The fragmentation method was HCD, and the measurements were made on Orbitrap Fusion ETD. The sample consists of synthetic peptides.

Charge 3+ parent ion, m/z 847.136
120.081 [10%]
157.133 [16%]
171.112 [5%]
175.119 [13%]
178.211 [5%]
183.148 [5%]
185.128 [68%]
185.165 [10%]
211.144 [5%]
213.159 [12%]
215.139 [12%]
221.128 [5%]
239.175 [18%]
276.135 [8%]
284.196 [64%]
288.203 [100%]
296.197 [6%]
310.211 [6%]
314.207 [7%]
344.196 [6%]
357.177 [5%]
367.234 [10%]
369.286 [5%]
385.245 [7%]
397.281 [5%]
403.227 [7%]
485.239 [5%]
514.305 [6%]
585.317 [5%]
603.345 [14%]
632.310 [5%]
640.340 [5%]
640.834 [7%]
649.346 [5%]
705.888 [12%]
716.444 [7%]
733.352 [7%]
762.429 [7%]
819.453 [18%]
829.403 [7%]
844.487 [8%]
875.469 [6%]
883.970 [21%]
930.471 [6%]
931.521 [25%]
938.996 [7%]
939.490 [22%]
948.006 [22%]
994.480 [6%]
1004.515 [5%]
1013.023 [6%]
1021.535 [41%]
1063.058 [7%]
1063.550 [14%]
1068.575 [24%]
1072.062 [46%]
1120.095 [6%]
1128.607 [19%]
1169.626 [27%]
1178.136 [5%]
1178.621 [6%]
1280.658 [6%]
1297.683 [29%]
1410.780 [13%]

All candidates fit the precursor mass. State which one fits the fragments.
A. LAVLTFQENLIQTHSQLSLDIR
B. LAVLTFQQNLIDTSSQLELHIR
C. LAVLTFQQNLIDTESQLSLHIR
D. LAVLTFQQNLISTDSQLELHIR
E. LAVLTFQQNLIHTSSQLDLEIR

The answer is LAVLTFQENLIQTHSQLSLDIR, option A. b and y ions matched: 24 for A, 11 for B, 11 for C, 11 for D and 11 for E.

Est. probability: 0.99
Fragment ions: {"120.081": "immonium F", "157.133": "a(2)", "171.112": "internal AV", "175.119": "y(1)", "185.128": "b(2)", "185.165": "internal VL-CO", "213.159": "internal VL", "215.139": "internal LT", "276.135": "internal FQ", "284.196": "b(3)", "288.203": "y(2)", "296.197": "internal VLT-H2O", "314.207": "internal VLT", "357.177": "internal ENL", "369.286": "a(4)", "385.245": "internal AVLT", "397.281": "b(4)", "403.227": "y(3)", "485.239": "internal QENL", "585.317": "y(10)(2+)", "603.345": "y(5)", "640.340": "y(11)-H2O(2+)", "640.834": "y(11)-NH3(2+)", "649.346": "y(11)(2+)", "705.888": "y(12)(2+)", "762.429": "y(13)(2+)", "819.453": "y(14)(2+)", "844.487": "y(7)", "883.970": "y(15)(2+)", "931.521": "y(8)", "938.996": "y(16)-H2O(2+)", "939.490": "y(16)-NH3(2+)", "948.006": "y(16)(2+)", "1013.023": "y(17)-NH3(2+)", "1021.535": "y(17)(2+)", "1063.058": "y(18)-H2O(2+)", "1063.550": "y(18)-NH3(2+)", "1068.575": "y(9)", "1072.062": "y(18)(2+)", "1120.095": "y(19)-NH3(2+)", "1128.607": "y(19)(2+)", "1169.626": "y(10)", "1178.136": "y(20)(2+)", "1178.621": "y(20)(2+)+i", "1280.658": "y(11)-NH3", "1297.683": "y(11)", "1410.780": "y(12)"}